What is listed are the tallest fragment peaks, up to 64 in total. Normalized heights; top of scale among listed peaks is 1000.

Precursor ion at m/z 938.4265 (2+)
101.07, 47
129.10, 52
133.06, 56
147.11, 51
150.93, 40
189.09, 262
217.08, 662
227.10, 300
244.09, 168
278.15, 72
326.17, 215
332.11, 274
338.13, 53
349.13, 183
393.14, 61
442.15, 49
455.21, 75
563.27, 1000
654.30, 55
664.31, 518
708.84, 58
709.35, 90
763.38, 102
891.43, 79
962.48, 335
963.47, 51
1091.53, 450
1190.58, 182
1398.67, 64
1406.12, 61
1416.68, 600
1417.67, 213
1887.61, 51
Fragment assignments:
y1: 147.11
y2: 278.15
y5: 563.27
y6: 664.31
y7: 763.38
y8: 891.43
y9: 962.48
y10: 1091.53
y11: 1190.58
y13: 1416.68
y13(2+): 708.84
b2: 217.08
b3: 332.11
y1-18: 129.10
y13-18: 1398.67
b4-18: 442.15
a2: 189.09
int. PE: 227.10
int. DQ: 244.09
int. PEV: 326.17
int. PEVE: 455.21
immonium Q: 101.07
Call: SEDQPEVEAQVTPGMMK
Chance of being right: 99%
Chemical formula: C77H126N20O30S2
Calculated mass: 1874.8390 Da
Precursor mass error: -0.3 ppm
Bond coverage: 12 of 16
Neutral mass: 1874.838 Da
Order not fixed by the main ion series: S1-E2, P5-E6, P13-M15

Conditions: Source species: Homo sapiens. The sample: material: ejaculated spermatozoa. Proteins were proteolysed with trypsin. The data were collected using HCD fragmentation.